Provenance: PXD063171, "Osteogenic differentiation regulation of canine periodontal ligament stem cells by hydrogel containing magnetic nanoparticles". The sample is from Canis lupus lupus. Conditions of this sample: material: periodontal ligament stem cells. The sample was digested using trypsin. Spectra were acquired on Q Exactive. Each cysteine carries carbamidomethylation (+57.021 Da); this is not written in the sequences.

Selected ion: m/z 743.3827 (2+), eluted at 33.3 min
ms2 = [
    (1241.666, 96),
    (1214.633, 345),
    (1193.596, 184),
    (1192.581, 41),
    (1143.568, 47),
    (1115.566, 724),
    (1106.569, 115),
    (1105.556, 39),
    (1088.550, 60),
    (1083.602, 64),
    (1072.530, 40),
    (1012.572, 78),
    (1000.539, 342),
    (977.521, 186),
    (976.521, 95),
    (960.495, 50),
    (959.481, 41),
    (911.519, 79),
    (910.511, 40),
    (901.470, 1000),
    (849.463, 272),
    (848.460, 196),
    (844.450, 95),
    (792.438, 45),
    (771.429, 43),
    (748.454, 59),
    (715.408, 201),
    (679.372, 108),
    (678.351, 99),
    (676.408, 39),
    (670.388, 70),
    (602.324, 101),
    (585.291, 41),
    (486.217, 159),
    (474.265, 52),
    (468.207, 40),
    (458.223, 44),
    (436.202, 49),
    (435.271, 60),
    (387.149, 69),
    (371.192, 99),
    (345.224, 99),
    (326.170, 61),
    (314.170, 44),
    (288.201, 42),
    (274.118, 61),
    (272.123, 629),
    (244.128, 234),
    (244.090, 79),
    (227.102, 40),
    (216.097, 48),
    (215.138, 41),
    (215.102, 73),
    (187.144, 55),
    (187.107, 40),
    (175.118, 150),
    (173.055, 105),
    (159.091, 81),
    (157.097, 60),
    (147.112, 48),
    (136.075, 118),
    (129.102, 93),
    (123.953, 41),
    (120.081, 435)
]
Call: DGVVDVGELQEGLR
Confidence in the match: high, 99%
Close rivals: none in contention
PTMs: none | Formula: C62H104N18O24 | Theoretical neutral mass: 1484.7471 Da | Precursor mass error: +2.5 ppm | Matched intensity: 58% | Bonds covered: 12 of 13 | From protein: Mitochondrial adenyl nucleotide antiporter SLC25A24 (A0A8C0MNW1) | Residues: 226-239 | Protein's organism: Canis lupus | Observed mass: 1484.751 Da | Residues the ladder does not order: D1-G2
Peak annotations: 175.12 y1, 288.20 y2, 345.22 y3, 474.27 y4, 602.32 y5, 715.41 y6, 844.45 y7, 901.47 y8, 1000.54 y9, 1115.57 y10, 1214.63 y11, 173.06 b2, 272.12 b3, 371.19 b4, 486.22 b5, 585.29 b6, 468.21 b5-18, 244.13 a3, 458.22 a5, 129.10 int(GV-28), 157.10 int(GV), 187.11 int(VD-28), 215.10 int(VD), 314.17 int(VVD)
Probably co-isolated: GSFSEQGINEFLR, 2+, precursor 742.36. Ions: 435.27 y3, 678.35 y5, 848.46 y7, 976.52 y8, 1105.56 y9